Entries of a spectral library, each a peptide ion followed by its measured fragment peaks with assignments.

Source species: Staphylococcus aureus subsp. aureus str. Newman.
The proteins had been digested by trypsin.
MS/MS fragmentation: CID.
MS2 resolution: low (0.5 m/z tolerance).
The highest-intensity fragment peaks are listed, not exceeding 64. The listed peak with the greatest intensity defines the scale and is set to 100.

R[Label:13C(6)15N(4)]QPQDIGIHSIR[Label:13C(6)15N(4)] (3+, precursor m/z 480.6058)
252.73 <7>
261.59 <14>
318.26 <7>
346.78 <16> = y(6)(2+)
385.27 <14> = y(3)
394.04 <10>
397.41 <6>
402.54 <11>
403.31 <100> = y(7)(2+) or b(7)(2+)
406.45 <7>
409.38 <18>
423.33 <9>
425.94 <6>
434.18 <6>
435.27 <5>
436.47 <7>
437.34 <5>
442.03 <7>
445.39 <6>
448.03 <5>
452.34 <8>
453.57 <5>
454.78 <5>
456.92 <5>
458.09 <8>
459.33 <11>
462.07 <20>
463.14 <18>
464.12 <5>
466.92 <7>
468.28 <19>
469.08 <13>
471.09 <44>
471.73 <19>
474.03 <8>
520.39 <6> = b(4)
522.34 <28> = y(4)
528.38 <8> = b(9)(2+)
552.72 <10>
558.55 <20>
559.41 <6>
562.75 <5>
564.46 <34> = y(10)-H2O(2+)
565.43 <6>
589.51 <5>
598.97 <5>
602.12 <7>
605.07 <16>
606.08 <9>
607.28 <7>
613.42 <10>
628.74 <8>
634.48 <7>
635.36 <80> = b(5) or y(5)
636.36 <8>
646.50 <9>
647.63 <5>
655.53 <5>
692.51 <23> = y(6)
708.35 <8>
739.59 <5>
748.43 <6> = b(6)
805.46 <16> = b(7) or y(7)
918.42 <9> = b(8)
Posterior probability: 0.95